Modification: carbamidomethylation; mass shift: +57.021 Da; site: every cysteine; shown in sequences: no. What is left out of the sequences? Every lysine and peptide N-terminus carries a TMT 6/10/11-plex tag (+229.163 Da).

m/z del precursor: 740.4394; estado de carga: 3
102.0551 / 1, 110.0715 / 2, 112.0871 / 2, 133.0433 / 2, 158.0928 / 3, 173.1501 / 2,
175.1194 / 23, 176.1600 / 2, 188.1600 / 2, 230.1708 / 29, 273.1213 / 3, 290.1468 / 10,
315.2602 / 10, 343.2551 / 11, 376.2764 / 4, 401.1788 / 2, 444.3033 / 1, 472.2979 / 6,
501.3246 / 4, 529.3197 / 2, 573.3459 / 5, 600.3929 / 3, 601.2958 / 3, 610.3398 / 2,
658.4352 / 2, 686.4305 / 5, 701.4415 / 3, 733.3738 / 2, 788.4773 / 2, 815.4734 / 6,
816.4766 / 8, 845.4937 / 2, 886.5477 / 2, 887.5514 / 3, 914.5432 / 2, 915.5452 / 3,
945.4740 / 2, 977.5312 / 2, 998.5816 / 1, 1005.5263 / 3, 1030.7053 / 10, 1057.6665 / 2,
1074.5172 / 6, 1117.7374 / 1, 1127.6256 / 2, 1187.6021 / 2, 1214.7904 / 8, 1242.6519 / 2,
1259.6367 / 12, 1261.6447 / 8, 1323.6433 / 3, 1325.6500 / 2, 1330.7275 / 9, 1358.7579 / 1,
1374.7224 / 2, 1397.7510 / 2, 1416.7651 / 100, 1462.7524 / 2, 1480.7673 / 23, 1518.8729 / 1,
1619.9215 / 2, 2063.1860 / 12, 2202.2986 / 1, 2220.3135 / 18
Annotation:
C(cam) immonium: 133.0433
tag ion: 230.1708
a1: 315.2602
b1: 343.2551
y1: 376.2764
b3: 501.3246
b4: 600.3929
b5: 701.4415
b6: 788.4773
b7: 845.4937
a8: 977.5312
b8: 1005.5263
y5: 1030.7053
y6: 1117.7374
y7: 1214.7904
y10: 1518.8729
y11: 1619.9215
Shortlist: {"IGTVTSGCPSPSLKK": 0.99}
PTMs: only the fixed ones | Monoisotopic mass: 2218.2964 Da | Bonds covered: 10 of 14 | Protein: Aminomethyltransferase, mitochondrial (AMT, P48728) | Position in protein: 344-358 | Taxon: Homo sapiens | Observed mass: 2218.296 Da

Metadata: The analysed material came from Homo sapiens. Sample details: strain: iPSC line with NKX2-1 GFP and SFTPC tdTomato reporters; material: iPSC-derived alveolar epithelial type 2 cells; genotype: doxycycline-inducible KRAS G12D in AAVS1; extract: whole proteome; tmt mix: doxycycline vs vehicle. The proteins were cleaved with trypsin. Mass spectrometer: Q Exactive HF-X. Charge deconvolution was applied to those fragments whose charge was readable.